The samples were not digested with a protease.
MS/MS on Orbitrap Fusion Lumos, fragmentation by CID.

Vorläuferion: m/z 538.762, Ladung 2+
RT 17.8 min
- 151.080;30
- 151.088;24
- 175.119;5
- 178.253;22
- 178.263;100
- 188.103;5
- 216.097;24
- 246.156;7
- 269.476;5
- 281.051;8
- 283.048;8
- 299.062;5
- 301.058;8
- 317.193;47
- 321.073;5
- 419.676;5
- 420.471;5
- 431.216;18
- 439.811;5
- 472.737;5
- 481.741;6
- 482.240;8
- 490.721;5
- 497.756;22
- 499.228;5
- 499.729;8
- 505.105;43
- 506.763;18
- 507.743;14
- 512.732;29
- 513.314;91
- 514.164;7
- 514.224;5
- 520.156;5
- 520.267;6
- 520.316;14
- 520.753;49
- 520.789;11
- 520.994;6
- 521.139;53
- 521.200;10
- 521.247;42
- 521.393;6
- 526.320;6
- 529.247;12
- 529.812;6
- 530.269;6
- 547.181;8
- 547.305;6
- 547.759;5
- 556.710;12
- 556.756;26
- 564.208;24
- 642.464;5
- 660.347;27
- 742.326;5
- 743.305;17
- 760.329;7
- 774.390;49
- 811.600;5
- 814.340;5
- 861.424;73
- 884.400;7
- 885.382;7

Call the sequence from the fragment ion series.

The precursor is at m/z 538.762, its charge is 2+, and its neutral mass is 1075.509 Da.

In the y series, reading runs from the C-terminus and begins at water plus a proton (19.018):
y1 175.119: +156.101 = R
y2 246.156: +71.037 = A
y3 317.193: +71.037 = A
y5 513.314: +196.121 = possibly P + V (order not shown)
y6 660.347: +147.033 = M(+15.99)
y7 774.390: +114.043 = N
y8 861.424: +87.034 = S
Step from the last y ion to MH+: 215.09 = possibly N + T, or Q + S (order not shown)

b ladder, read from the N-terminal end, beginning with a proton (1.007):
b2 216.097: +215.090 = possibly N + T, or Q + S (order not shown)
b? 564.208: +348.111 = a stretch of undetermined residues
b? 760.329: +196.121 = possibly P + V (order not shown)
Gap from the last b ion to MH+ - H2O: 298.18 = a stretch of undetermined residues

Reading, N- to C-terminus: (215.090 Da)SNM[+15.9949](196.121 Da)AAR (unresolved stretches are given as masses).

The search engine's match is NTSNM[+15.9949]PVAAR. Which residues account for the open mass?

215.090: NT, 215.091 by calculation
196.121: PV, 196.121 by calculation
The peptide's calculated mass is 1075.508 Da.

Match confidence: very strong, 99%
Identified fragments: {"y1+": 175.119, "a2+": 188.103, "b2+": 216.097, "y2+": 246.156, "y3+": 317.193, "y8++": 431.216, "y9-H2O++": 472.737, "y9++": 481.741, "p-CH4SO++": 506.763, "y5+": 513.314, "b5-NH3+": 547.181, "b5+": 564.208, "y6+": 660.347, "b7-H2O+": 742.326, "b7-NH3+": 743.305, "b7+": 760.329, "y7+": 774.390, "b8-NH3+": 814.340, "y8+": 861.424, "b9-H2O+": 884.400, "b9-NH3+": 885.382}